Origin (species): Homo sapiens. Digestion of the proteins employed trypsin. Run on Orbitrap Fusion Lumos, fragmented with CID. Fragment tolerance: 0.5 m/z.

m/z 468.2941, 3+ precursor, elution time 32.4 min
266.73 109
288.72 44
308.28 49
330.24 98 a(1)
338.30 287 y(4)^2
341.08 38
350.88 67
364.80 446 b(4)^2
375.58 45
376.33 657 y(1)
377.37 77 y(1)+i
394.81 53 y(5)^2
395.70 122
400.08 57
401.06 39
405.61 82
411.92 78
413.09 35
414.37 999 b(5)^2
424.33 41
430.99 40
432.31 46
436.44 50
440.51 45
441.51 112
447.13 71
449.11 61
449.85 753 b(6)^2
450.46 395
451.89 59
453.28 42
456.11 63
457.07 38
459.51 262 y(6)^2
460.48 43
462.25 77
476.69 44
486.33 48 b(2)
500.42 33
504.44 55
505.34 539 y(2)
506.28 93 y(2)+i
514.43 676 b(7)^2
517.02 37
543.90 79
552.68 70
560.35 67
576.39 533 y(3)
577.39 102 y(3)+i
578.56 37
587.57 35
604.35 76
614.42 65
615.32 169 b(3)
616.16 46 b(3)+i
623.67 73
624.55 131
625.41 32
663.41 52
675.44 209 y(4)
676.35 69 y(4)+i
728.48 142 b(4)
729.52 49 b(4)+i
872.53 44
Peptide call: K[+229.1629]QEIVAEK[+229.1629] (favoured, 75%) / [+229.1629]-KQEIVAEK[+229.1629] (outside chance, 15%)
Positional isomers that this scan does not fully resolve.
From protein: Coronin-1C (CORO1C, Q9ULV4)
Location: 205-212
Species: Homo sapiens